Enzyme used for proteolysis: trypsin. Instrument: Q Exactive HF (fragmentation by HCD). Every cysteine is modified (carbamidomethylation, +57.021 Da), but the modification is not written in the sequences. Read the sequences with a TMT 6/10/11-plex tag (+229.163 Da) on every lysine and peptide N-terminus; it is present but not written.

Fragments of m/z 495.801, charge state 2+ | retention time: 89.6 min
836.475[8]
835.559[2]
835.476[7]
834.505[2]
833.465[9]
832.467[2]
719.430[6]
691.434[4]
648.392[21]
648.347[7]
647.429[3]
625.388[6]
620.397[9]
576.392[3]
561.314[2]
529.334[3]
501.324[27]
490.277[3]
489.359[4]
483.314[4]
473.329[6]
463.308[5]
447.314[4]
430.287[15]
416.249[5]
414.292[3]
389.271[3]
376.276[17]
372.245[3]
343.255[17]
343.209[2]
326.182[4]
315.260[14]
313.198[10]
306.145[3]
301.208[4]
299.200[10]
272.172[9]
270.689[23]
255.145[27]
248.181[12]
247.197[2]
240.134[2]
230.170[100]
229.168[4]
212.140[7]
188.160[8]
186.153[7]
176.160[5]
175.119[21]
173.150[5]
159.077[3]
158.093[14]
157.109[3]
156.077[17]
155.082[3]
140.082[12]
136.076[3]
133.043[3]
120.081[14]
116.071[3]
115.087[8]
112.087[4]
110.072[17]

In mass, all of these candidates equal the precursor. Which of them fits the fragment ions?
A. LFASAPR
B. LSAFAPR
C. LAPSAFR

The peptide is LSAFAPR (B).

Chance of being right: 98%
Fragment ions:
112.087 → imm R-NH3
120.081 → imm F
157.109 → y1-H2O
158.093 → y1-NH3
175.119 → y1
230.170 → cleaved tag
255.145 → y2-NH3
272.172 → y2
306.145 → int. SAF
315.260 → a1
326.182 → y3-NH3
343.209 → y3
343.255 → b1
430.287 → b2
473.329 → a3
483.314 → b3-H2O
490.277 → y4
501.324 → b3
561.314 → y5
620.397 → a4
648.347 → y6
648.392 → b4
691.434 → a5
719.430 → b5